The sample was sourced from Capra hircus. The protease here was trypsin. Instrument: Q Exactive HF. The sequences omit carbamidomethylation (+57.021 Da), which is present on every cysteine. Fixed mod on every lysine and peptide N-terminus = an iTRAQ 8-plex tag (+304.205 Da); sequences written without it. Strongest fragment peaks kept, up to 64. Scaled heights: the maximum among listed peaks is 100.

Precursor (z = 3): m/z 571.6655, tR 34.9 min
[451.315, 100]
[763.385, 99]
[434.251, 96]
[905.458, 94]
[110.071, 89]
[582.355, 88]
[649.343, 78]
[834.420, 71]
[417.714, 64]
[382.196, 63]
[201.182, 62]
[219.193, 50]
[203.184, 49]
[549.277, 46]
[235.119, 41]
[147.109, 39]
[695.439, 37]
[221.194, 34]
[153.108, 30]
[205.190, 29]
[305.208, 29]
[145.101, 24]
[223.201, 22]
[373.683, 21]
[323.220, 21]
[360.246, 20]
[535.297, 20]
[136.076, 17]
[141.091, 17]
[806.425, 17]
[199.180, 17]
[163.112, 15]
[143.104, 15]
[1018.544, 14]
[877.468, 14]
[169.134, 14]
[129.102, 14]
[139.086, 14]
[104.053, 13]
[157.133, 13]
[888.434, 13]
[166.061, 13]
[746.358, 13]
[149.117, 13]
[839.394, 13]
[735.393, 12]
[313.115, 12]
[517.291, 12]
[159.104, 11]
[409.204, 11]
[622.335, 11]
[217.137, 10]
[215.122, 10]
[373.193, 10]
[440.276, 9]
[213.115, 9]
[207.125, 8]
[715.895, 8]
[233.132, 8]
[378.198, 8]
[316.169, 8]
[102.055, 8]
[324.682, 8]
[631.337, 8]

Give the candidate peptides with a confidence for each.
ETNNAAIIMK - 99%

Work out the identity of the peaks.
102.055 imm. E
104.053 imm. M
305.208 cleaved tag
434.251 b1
451.315 y1
517.291 b2-H2O
535.297 b2
582.355 y2
631.337 b3-H2O
649.343 b3
695.439 y3
735.393 a4
746.358 b4-NH3
763.385 b4
806.425 a5
834.420 b5
877.468 a6
888.434 b6-NH3
905.458 b6
1018.544 b7

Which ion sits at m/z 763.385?
m/z 763.385 is identified as b4, representing the first 4 residues (ETNN), charge 1+.